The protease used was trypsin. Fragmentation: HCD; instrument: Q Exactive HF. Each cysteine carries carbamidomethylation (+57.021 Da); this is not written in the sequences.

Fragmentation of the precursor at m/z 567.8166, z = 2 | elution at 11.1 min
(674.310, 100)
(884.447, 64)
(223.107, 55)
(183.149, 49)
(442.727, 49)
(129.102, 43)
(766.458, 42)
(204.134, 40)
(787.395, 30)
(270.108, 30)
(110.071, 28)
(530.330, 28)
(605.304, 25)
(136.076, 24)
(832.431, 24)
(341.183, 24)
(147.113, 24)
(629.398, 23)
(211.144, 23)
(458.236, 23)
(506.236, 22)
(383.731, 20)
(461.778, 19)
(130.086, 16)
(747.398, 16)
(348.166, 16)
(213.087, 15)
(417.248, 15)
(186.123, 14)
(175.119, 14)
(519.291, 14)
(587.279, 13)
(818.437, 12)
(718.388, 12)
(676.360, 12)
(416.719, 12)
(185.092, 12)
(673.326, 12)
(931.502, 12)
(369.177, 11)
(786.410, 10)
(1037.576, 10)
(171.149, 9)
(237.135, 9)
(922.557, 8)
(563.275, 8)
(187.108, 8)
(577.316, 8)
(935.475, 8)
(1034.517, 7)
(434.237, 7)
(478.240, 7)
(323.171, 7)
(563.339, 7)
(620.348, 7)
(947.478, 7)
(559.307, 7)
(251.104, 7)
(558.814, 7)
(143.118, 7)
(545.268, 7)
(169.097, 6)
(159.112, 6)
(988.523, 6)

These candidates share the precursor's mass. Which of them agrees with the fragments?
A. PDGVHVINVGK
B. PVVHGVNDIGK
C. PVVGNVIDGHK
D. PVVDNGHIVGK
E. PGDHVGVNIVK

Answer A: PDGVHVINVGK. Ion matches (b and y): 20 for A, 6 for B, 4 for C, 8 for D and 7 for E.

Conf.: high
Fragment matches:
* 110.071 = imm H
* 129.102 = y1-H2O
* 130.086 = y1-NH3
* 147.113 = y1
* 185.092 = a2
* 186.123 = y2-H2O
* 187.108 = y2-NH3
* 204.134 = y2
* 213.087 = b2
* 237.135 = int. VH
* 270.108 = b3
* 341.183 = a4
* 369.177 = b4
* 383.731 = y7^2
* 416.719 = b8^2
* 417.248 = y4
* 461.778 = y9^2
* 478.240 = a5
* 506.236 = b5
* 519.291 = y10^2
* 530.330 = y5
* 558.814 = p-H2O^2
* 559.307 = p-NH3^2
* 605.304 = b6
* 629.398 = y6
* 718.388 = b7
* 766.458 = y7
* 832.431 = b8
* 931.502 = b9
* 988.523 = b10
* 1037.576 = y10